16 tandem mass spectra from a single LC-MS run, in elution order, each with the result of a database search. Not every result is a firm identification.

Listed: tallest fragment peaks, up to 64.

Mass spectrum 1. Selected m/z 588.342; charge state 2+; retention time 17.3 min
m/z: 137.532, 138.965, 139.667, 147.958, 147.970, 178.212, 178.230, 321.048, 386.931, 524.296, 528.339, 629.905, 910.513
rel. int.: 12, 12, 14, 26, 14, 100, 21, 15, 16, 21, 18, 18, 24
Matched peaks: 524.296 -> y8^2 | 910.513 -> y7
First choice: KHSHVK[GG]IGR (confidence 0.85)
Stretches of unproven order: S3-R9

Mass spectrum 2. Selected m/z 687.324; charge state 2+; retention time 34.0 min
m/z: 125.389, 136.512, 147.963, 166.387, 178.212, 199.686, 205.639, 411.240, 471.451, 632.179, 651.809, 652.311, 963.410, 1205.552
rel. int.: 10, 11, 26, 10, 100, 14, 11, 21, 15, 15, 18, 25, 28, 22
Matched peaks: 411.240 -> b3 | 651.809 -> y11^2 | 652.311 -> y11^2 iso1 | 963.410 -> y9 | 1205.552 -> y10
First choice: APK[GG]SAC[Carbamidomethyl]GVC[Carbamidomethyl]PGR (confidence 0.90)
Stretches of unproven order: S4-R12

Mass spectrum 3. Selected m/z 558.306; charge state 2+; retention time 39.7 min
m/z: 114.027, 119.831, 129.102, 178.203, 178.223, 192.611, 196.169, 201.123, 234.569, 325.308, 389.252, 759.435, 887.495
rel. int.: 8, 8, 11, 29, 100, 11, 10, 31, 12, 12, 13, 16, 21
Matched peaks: 129.102 -> y1-H2O | 201.123 -> a2 | 389.252 -> y2 | 759.435 -> y5 | 887.495 -> y6
First choice: DLQELQK[GG]K (confidence 0.85)
Stretches of unproven order: D1-L2, E4-Q6, K7-K8

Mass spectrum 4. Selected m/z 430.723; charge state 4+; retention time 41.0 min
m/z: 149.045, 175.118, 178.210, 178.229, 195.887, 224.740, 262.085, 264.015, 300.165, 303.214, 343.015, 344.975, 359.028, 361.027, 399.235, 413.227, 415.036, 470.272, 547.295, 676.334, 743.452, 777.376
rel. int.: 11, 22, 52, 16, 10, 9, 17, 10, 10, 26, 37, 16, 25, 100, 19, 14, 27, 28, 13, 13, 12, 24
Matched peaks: 175.118 -> y1 | 300.165 -> b2 | 303.214 -> y2 | 399.235 -> b3 | 470.272 -> b4 | 676.334 -> y5 | 777.376 -> y6
First choice: K[GG]GVAINM[Oxidation]VTEEDKR (confidence 0.99)
Stretches of unproven order: K1-G2, I5-V8, E10-D12

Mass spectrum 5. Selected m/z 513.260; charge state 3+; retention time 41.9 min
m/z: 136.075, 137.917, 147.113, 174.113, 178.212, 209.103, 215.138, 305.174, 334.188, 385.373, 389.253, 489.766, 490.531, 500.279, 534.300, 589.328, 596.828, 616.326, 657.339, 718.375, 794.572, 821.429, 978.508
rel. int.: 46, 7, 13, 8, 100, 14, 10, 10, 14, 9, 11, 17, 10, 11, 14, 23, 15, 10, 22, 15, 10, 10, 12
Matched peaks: 136.075 -> immonium Y | 147.113 -> y1 | 389.253 -> y2 | 500.279 -> y3-H2O | 589.328 -> y4 | 657.339 -> b6 | 718.375 -> y5
First choice: KAAWAEYEAEK[GG]K (confidence 0.85)
Stretches of unproven order: K1-E6, A9-E10

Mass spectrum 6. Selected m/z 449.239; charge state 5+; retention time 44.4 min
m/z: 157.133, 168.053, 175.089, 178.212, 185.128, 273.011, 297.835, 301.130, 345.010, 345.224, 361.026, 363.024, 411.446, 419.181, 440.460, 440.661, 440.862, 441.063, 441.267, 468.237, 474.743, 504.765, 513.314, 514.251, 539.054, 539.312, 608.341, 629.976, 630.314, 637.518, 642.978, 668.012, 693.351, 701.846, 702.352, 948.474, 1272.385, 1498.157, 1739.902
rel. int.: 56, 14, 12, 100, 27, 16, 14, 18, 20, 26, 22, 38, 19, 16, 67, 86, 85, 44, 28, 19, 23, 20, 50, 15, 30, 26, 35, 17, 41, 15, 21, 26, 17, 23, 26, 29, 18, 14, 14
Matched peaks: 157.133 -> a2 | 185.128 -> b2 | 468.237 -> y12^3 | 474.743 -> y8^2 | 608.341 -> y5 | 701.846 -> y12^2 | 702.352 -> y12^2 iso1 | 948.474 -> y8
First choice: LALK[GG]YHPDKNPNEGEKFK (confidence 0.55) or LALKYHPDK[GG]NPNEGEKFK (confidence 0.05)

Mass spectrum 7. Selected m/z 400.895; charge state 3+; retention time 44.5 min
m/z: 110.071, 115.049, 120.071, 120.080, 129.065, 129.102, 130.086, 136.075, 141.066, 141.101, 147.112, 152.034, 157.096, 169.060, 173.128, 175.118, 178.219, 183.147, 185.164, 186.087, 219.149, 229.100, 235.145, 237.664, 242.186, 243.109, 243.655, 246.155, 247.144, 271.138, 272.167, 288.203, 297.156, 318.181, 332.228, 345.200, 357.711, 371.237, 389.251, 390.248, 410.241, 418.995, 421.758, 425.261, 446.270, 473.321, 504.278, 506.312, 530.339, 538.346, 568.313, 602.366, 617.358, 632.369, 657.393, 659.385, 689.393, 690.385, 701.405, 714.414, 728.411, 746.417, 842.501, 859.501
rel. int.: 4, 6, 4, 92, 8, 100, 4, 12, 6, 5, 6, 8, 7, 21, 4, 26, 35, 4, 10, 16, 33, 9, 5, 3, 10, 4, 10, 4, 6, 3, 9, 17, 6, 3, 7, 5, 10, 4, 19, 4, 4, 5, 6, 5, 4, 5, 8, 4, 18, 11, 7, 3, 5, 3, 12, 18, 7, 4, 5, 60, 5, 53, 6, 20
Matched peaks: 169.060 -> b2-NH3 | 175.118 -> y1 | 186.087 -> b2 | 243.109 -> b3 | 288.203 -> y2 | 530.339 -> y3 | 659.385 -> y4 | 728.411 -> y5-H2O | 746.417 -> y5 | 859.501 -> y6
First choice: GQGVLSEK[GG]LR (confidence 0.99)
Stretches of unproven order: G1-Q2

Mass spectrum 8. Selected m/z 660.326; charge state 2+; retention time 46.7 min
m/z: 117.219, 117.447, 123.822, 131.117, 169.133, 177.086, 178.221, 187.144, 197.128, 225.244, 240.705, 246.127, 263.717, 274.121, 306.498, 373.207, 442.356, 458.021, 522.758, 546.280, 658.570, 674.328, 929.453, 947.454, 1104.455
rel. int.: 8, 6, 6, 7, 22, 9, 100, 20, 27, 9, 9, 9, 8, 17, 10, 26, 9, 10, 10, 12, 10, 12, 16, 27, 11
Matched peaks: 177.086 -> y2 | 246.127 -> a2 | 274.121 -> b2 | 373.207 -> y4
First choice: LC[Carbamidomethyl]QK[GG]TMAPVAS (confidence 0.90)
Stretches of unproven order: L1-C2, Q3-A7, P8-V9, A10-S11

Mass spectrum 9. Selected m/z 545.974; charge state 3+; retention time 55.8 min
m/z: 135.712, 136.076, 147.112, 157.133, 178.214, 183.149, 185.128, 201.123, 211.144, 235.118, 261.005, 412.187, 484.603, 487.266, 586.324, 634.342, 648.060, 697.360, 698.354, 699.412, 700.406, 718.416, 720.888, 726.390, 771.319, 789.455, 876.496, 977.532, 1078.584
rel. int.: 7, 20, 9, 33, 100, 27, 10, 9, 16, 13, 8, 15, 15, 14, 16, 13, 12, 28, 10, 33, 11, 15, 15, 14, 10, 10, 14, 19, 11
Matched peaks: 136.076 -> immonium Y | 157.133 -> a2 | 185.128 -> b2 | 700.406 -> y5-H2O | 718.416 -> y5 | 726.390 -> y12^2 | 789.455 -> y6 | 876.496 -> y7 | 977.532 -> y8 | 1078.584 -> y9
First choice: ALPIYTTSASK[GG]TIR (confidence 0.90)
Stretches of unproven order: A1-L2, P3-Y5, S10-R14

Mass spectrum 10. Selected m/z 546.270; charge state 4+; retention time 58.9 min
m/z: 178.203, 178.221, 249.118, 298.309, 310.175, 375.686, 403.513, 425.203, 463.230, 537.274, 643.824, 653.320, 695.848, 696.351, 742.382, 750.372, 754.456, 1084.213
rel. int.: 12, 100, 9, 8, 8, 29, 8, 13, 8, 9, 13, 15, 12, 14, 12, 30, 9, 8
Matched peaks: 375.686 -> y6^2 | 425.203 -> y3 | 653.320 -> y5 | 750.372 -> y6 | 754.456 -> b5
First choice: LREK[GG]LGC[Carbamidomethyl]QDAFPEVYDK (confidence 0.90)
Stretches of unproven order: L1-L5, G6-F11, E13-V14, Y15-K17

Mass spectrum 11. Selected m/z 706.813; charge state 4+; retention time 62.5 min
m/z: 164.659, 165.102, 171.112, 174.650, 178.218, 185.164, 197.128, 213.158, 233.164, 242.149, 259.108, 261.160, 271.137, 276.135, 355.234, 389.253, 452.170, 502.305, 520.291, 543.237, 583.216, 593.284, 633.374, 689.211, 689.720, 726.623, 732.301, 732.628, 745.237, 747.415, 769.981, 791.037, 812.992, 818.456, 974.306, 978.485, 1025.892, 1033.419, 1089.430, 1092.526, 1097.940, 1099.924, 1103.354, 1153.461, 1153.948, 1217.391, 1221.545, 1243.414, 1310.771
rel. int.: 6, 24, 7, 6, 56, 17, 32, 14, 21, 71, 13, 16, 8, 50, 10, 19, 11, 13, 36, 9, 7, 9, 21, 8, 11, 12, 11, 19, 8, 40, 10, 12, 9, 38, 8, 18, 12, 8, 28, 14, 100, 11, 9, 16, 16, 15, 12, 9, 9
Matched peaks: 171.112 -> AV internal | 185.164 -> VL-CO internal | 213.158 -> VL internal | 233.164 -> LF-CO internal | 242.149 -> b3 | 261.160 -> LF internal | 276.135 -> FQ internal | 355.234 -> b4 | 389.253 -> y2 | 452.170 -> PC[Carbamidomethyl]GH internal | 502.305 -> b5 | 520.291 -> y3 | 633.374 -> y4 | 732.301 -> y17^3 | 747.415 -> y5 | 818.456 -> y6 | 978.485 -> y7 | 1089.430 -> y17-NH3^2 | 1092.526 -> y8 | 1097.940 -> y17^2 | 1153.461 -> y18-NH3^2
First choice: AAVLFQPC[Carbamidomethyl]GHMC[Carbamidomethyl]AC[Carbamidomethyl]ENC[Carbamidomethyl]ANLMK[GG]K (confidence 0.95)
Stretches of unproven order: A1-V3, P7-E15, K22-K23

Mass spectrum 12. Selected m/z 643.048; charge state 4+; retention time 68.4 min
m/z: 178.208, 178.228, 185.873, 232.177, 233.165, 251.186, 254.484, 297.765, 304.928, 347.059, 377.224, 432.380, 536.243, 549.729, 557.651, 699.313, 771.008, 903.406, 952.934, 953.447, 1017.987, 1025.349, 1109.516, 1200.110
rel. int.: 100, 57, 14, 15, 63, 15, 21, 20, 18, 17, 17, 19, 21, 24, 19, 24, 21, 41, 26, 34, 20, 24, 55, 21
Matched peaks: 233.165 -> a2 | 536.243 -> b5 | 699.313 -> y5 | 903.406 -> y14^2 | 952.934 -> y15^2 | 1109.516 -> y9
First choice: FLGSMEVK[GG]SDDHPDVVYETMR (confidence 0.90)
Stretches of unproven order: F1-M5, K8-H12, P13-V16, Y17-R21

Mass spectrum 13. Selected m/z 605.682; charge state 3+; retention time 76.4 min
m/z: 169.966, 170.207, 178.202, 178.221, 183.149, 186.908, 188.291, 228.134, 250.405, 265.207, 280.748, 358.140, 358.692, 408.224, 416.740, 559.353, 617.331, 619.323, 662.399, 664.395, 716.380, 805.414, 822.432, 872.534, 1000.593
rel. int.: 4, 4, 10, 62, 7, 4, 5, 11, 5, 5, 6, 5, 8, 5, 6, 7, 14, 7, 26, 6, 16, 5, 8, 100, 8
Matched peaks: 228.134 -> b2 | 358.692 -> b5^2 | 408.224 -> b6^2 | 662.399 -> y5 | 716.380 -> b5 | 872.534 -> y7 | 1000.593 -> y8
First choice: VQK[GG]VM[Oxidation]VQPINLIFR (confidence 0.90)
Stretches of unproven order: V1-Q2, K3-M5, P8-I9, N10-R14

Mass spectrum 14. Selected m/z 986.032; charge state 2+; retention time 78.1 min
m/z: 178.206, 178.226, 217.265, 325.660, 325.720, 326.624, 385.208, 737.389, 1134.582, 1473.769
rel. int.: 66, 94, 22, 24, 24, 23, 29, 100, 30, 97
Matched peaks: 385.208 -> b4 | 737.389 -> y12^2 | 1134.582 -> y10 | 1473.769 -> y12
First choice: ELAALPK[GG]ATILDLSC[Carbamidomethyl]NK (confidence 0.60)

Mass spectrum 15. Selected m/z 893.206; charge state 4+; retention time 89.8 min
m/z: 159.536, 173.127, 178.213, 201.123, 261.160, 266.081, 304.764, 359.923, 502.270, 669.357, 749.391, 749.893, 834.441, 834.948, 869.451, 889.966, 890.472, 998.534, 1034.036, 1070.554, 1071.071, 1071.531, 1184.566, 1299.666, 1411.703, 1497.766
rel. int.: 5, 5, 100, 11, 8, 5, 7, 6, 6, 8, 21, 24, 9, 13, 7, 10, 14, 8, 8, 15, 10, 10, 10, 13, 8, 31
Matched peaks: 201.123 -> a2 | 502.270 -> y4 | 669.357 -> b6 | 749.391 -> y12^2 | 749.893 -> y12^2 iso1 | 834.441 -> y14^2 | 834.948 -> y14^2 iso1 | 889.966 -> y15-NH3^2 | 890.472 -> y15-NH3^2 iso1 | 998.534 -> y17^2 | 1070.554 -> y19^2 | 1299.666 -> y10 | 1497.766 -> y12
First choice: DIAQQLQATC[Carbamidomethyl]TSLGSSIQGLPTNVK[GG]DQVQQAR (confidence 0.60)

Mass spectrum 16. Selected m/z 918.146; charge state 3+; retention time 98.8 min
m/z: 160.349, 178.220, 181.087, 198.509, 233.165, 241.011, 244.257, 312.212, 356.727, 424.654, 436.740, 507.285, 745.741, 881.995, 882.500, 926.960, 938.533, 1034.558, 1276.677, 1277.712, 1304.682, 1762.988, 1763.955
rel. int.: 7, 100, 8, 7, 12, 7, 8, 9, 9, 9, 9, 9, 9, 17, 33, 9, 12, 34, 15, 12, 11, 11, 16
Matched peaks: 233.165 -> a2 | 881.995 -> y15^2 | 882.500 -> y15^2 iso1 | 938.533 -> y16^2 | 1034.558 -> y10 | 1276.677 -> y11 | 1762.988 -> y15
First choice: LFQEDDEIPLYLK[GG]GGVADALLYR (confidence 0.60)

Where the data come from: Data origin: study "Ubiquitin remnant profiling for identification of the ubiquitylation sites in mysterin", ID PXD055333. Sample: Homo sapiens. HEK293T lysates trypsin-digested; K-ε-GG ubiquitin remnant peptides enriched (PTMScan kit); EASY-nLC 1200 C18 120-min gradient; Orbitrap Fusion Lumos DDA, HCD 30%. Experimental condition: strain: HEK293T; material: cells; genotype: mysterin ATPase mutant (K2426A/K2775A) overexpression; extract: K-ε-GG ubiquitin remnant peptide enrichment. Protease used: trypsin. Instrument and fragmentation method: Orbitrap Fusion Lumos, HCD.